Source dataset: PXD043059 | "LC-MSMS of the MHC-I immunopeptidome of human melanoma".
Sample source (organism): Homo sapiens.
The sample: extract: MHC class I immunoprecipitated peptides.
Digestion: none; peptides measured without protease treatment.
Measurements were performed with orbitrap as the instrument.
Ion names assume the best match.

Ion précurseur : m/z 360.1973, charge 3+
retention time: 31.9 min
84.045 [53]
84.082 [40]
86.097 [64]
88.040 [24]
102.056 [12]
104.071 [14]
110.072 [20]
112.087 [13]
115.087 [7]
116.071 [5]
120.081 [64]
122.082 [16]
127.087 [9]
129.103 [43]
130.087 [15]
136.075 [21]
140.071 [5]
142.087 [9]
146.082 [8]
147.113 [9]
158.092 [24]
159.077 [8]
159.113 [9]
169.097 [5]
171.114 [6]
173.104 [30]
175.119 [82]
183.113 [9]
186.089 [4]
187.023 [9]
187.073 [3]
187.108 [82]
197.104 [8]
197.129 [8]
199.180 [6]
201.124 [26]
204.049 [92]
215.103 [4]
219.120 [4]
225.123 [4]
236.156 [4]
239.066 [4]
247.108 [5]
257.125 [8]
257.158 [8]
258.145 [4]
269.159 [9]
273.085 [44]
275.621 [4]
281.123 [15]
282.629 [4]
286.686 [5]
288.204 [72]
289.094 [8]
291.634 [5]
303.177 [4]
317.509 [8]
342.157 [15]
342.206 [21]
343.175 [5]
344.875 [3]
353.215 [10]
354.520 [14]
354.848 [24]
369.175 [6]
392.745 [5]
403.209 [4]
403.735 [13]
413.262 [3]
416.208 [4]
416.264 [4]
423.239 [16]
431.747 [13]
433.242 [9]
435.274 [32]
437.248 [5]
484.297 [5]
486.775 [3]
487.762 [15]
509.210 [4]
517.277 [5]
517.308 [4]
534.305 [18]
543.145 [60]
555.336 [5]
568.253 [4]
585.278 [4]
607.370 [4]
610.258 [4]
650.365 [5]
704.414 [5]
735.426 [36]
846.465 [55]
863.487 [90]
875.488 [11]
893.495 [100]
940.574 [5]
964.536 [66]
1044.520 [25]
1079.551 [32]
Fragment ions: 86.097 [imm. L/I]; 112.087 [imm. R-NH3]; 120.081 [imm. F]; 158.092 [a2]; 175.119 [y1]; 186.089 [b2]; 288.204 [y2]; 354.520 [parent-NH3^3+]; 403.735 [y6^2+]; 435.274 [y3]; 650.365 [y5]; 875.488 [y7-H2O]; 893.495 [y7]; 964.536 [y8]
Rank 1: NASRNTFLR
Confidence in the match: 0.99
Formula: C45H75N17O14
Calculated mass: 1077.5679 Da
Error: +2.0 ppm
Intensity explained: 30%
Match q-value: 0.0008
Organism: Homo sapiens
Observed mass: 1077.570 Da